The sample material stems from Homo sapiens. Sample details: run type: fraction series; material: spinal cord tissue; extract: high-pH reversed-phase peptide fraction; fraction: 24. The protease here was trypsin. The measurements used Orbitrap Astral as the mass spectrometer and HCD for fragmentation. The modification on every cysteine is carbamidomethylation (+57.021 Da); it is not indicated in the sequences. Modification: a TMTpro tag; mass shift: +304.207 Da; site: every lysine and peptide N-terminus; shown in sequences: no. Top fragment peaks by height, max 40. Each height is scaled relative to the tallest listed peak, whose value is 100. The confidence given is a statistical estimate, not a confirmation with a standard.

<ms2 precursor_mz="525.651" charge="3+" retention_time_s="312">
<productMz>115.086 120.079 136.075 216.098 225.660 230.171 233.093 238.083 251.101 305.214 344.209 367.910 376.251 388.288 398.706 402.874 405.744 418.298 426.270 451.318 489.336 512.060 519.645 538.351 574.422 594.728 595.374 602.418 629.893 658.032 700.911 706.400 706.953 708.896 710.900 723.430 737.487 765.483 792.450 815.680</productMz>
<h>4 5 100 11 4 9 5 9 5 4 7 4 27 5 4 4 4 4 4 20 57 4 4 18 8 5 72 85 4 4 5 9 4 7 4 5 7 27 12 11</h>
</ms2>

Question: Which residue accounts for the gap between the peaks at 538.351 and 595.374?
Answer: The separation is 57.023, consistent with glycine (G) at residue mass 57.021.

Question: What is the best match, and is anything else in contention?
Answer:
#1 ALLYSQGSK - 99%

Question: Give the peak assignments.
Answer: [(451.32, "y1"), (538.35, "y2"), (595.37, "y3"), (723.43, "y4"), (376.25, "b1"), (489.34, "b2"), (602.42, "b3"), (765.48, "b4"), (706.40, "y4-NH3"), (792.45, "y5-H2O"), (574.42, "a3"), (737.49, "a4"), (519.65, "prec-H2O+++"), (216.10, "SQ internal"), (233.09, "YS-H2O internal"), (251.10, "YS internal"), (136.08, "Y immonium"), (305.21, "intact tag")]

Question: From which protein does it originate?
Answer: Prostaglandin-H2 D-isomerase (PTGDS, P41222), residues 129 to 137.

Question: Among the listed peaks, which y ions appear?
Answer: y1, y2, y3 and y4.

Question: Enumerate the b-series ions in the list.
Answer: b1, b2, b3 and b4.

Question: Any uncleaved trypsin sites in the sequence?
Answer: No site was missed.